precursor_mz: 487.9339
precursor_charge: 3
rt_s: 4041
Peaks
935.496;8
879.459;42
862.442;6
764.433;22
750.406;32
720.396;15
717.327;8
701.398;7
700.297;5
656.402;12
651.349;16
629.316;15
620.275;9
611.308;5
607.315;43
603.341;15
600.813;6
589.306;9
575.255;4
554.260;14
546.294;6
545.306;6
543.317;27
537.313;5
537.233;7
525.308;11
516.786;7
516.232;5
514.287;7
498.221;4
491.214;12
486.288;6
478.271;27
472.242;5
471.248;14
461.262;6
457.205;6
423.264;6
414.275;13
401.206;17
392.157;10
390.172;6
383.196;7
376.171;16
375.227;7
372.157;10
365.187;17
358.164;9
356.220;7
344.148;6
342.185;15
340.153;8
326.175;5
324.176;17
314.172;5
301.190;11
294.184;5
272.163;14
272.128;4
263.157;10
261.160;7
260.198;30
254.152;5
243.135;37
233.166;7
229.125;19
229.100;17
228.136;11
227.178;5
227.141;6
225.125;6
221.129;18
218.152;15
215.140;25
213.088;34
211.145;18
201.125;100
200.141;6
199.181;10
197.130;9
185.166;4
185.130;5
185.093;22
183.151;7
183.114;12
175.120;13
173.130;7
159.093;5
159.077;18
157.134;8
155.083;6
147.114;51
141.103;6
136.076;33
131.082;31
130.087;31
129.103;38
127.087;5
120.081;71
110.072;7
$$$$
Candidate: SALELDLLELM[+15.9949]AK
Estimated probability: 99%
Mods: oxidation on M11; Elemental formula: C64H112N14O22S; Calculated mass: 1460.7796 Da; Share of listed intensity explained: 40%; Bonds covered: 11 of 12
Fragment assignments:
147.114 y1+
218.152 y2+
365.187 y3+
478.271 y4+
607.315 y5+
720.396 y6+
159.077 b2+
272.163 b3+
401.206 b4+
514.287 b5+
629.316 b6+
129.103 y1-H2O+
130.087 y1-NH3+
200.141 y2-H2O+
201.125 y2-NH3+
301.190 y3-CH4SO+
414.275 y4-CH4SO+
543.317 y5-CH4SO+
589.306 y5-H2O+
656.402 y6-CH4SO+
254.152 b3-H2O+
383.196 b4-H2O+
611.308 b6-H2O+
131.082 a2+
314.172 internal-ALE
340.153 internal-ELD-H2O
356.220 internal-LEL
358.164 internal-ELD
390.172 internal-ELM[+15.9949]
471.248 internal-LELD

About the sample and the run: Peptides were produced with trypsin as the protease. Tandem mass spectra were obtained by HCD.